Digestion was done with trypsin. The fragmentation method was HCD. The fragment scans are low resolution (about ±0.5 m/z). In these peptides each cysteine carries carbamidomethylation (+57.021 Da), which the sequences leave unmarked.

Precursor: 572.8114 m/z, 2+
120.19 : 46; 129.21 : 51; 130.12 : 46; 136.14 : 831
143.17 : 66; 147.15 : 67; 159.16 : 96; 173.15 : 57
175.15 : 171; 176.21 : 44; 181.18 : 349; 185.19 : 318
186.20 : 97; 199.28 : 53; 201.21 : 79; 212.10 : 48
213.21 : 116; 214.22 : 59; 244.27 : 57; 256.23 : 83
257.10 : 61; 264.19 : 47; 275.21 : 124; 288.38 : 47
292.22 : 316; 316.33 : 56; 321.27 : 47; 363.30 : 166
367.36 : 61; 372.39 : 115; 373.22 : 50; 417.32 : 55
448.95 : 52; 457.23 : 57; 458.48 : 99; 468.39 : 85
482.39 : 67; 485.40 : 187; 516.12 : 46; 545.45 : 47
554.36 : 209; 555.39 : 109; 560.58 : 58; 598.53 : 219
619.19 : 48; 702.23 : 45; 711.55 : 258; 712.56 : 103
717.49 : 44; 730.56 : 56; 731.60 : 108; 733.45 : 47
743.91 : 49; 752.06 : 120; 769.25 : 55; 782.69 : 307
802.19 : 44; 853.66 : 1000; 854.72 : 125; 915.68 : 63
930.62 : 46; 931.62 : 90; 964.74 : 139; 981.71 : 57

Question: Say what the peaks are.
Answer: 120.19 is imm(F), 175.15 is y1, 264.19 is a2, 275.21 is b2-NH3, 292.22 is b2, 321.27 is y2-NH3, 363.30 is b3, 417.32 is b4-NH3, 468.39 is y3-NH3, 485.40 is y3, 598.53 is y4, 711.55 is y5, 712.56 is y5 isotope, 782.69 is y6, 853.66 is y7, 854.72 is y7 isotope, 964.74 is y8-NH3, 981.71 is y8

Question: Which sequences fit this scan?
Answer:
* YQAALIFYR - almost certain, 99%

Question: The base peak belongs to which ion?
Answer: The peak at m/z 853.66 is assigned to y7, which represents the last 7 residues (AALIFYR), charge 1+.

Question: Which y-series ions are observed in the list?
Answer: y1, y3, y4, y5, y6, y7 and y8.

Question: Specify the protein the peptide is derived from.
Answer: SLH family protein (DR_1124, Q9RVA5), residues 76 to 84.